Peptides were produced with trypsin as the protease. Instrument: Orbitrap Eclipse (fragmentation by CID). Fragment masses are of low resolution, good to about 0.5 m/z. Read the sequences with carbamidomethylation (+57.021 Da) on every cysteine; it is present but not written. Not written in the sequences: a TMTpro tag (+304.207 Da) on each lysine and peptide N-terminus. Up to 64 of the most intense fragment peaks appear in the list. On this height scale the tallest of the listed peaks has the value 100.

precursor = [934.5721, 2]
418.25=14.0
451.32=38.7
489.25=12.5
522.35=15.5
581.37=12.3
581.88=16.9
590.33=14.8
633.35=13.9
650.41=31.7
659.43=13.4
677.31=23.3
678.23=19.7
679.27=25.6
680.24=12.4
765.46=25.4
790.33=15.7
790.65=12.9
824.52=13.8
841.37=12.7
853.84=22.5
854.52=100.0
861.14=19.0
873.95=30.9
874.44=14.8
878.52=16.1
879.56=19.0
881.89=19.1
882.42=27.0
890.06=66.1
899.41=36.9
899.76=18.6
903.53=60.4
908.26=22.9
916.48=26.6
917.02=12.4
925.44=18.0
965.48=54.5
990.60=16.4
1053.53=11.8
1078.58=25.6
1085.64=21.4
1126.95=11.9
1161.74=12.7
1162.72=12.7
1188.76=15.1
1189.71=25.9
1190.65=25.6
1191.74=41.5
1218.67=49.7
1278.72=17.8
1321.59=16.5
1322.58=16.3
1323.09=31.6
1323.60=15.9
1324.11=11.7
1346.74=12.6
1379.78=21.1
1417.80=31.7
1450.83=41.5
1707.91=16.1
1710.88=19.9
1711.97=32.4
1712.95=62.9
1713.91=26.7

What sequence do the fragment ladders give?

Precursor at m/z 934.5721 and 2+, hence neutral mass 1867.130 Da.

Reading the y ions from the C-terminus, with water plus a proton (19.018) as the start:
y1 451.32: +432.30 = K(+304.21)
y2 522.35: +71.03 = A
y3 650.41: +128.06 = Q
y4 765.46: +115.05 = D
y5 878.52: +113.06 = L/I
y6 965.48: +86.96 = S
y7 1078.58: +113.10 = L/I
y8 1191.74: +113.16 = L/I
y9 1278.72: +86.98 = S
y10 1379.78: +101.06 = T
y11 1450.83: +71.05 = A
Mass difference, last y ion to MH+: 417.31 = L/I with the terminal +304.21

b-ion series, N-terminus onward, starting at 1.007 (a proton):
b1 418.25: +417.24 = L/I with the terminal +304.21
b2 489.25: +71.00 = A
b3 590.33: +101.08 = T
b4 677.31: +86.98 = S
b6 903.53: +226.22 = tentatively E + P, or L/I + L/I, order unknown
b7 990.60: +87.07 = S
b9 1218.67: +228.07 = tentatively D + L/I, or E + V, or M + P, or N + N, order unknown
b10 1346.74: +128.07 = Q
b11 1417.80: +71.06 = A
MH+ minus water minus the last b ion: 432.33 = K(+304.21)

For the matched peptide, IATSLISLDQAK, the calculated mass is 1867.128 Da. The steps do not tell L from I, so the letters chosen there are not shown by the ladders.

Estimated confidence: 99%
Marked peaks: b1 (418.25); y1 (451.32); b2 (489.25); y2 (522.35); b3 (590.33); y3-NH3 (633.35); y3 (650.41); b4-H2O (659.43); b4 (677.31); y4 (765.46); y5 (878.52); b6 (903.53); parent-H2O(2+) (925.44); y6 (965.48); b7 (990.60); y7 (1078.58); b8-H2O (1085.64); y8 (1191.74); b9 (1218.67); y9 (1278.72); b10 (1346.74); y10 (1379.78); b11 (1417.80); y11 (1450.83)